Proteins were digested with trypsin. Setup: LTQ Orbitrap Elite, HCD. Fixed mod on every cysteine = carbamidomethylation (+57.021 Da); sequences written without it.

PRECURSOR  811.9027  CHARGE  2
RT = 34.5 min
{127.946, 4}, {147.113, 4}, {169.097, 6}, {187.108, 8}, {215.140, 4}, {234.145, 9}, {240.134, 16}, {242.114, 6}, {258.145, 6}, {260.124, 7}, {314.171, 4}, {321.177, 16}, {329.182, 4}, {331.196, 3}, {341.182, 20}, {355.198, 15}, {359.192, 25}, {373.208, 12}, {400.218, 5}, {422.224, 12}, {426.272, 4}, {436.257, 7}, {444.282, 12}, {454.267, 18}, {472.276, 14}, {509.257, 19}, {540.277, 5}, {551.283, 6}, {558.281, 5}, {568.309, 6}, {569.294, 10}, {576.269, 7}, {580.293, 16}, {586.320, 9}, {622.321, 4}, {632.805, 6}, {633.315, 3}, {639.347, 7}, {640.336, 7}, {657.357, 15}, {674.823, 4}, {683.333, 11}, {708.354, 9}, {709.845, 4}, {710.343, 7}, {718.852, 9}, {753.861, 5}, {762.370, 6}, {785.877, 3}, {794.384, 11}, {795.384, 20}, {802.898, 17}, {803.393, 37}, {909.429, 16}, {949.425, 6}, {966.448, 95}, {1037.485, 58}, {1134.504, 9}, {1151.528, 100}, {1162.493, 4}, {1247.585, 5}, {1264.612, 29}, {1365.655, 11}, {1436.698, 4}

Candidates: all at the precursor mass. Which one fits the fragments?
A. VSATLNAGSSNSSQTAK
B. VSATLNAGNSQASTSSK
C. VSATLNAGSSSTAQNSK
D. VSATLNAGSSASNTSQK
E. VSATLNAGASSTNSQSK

VSATLNAGNSQASTSSK, candidate B. The b and y ion matches total 19 for A, 26 for B, 20 for C, 19 for D and 20 for E.

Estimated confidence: confident, 99%
Ions assigned:
  147.113 y1
  169.097 b2-H2O
  187.108 b2
  215.140 int TL
  234.145 y2
  240.134 b3-H2O
  242.114 int SAT-H2O
  258.145 b3
  260.124 int SAT
  321.177 y3
  329.182 int TLN
  331.196 a4
  341.182 b4-H2O
  359.192 b4
  373.208 int SATL
  400.218 int ATLN
  422.224 y4
  444.282 a5
  454.267 b5-H2O
  472.276 b5
  509.257 y5
  568.309 b6-H2O
  569.294 b6-NH3
  576.269 y12^2
  580.293 y6
  586.320 b6
  632.805 y13^2
  639.347 b7-H2O
  640.336 b7-NH3
  657.357 b7
  674.823 y14-NH3^2
  683.333 y14^2
  708.354 y7
  709.845 y15-H2O^2
  710.343 y15-NH3^2
  718.852 y15^2
  753.861 y16-NH3^2
  762.370 y16^2
  795.384 y8
  802.898 precursor-H2O^2
  803.393 precursor-NH3^2
  909.429 y9
  949.425 y10-NH3
  966.448 y10
  1037.485 y11
  1134.504 y12-NH3
  1151.528 y12
  1247.585 y13-NH3
  1264.612 y13
  1365.655 y14
  1436.698 y15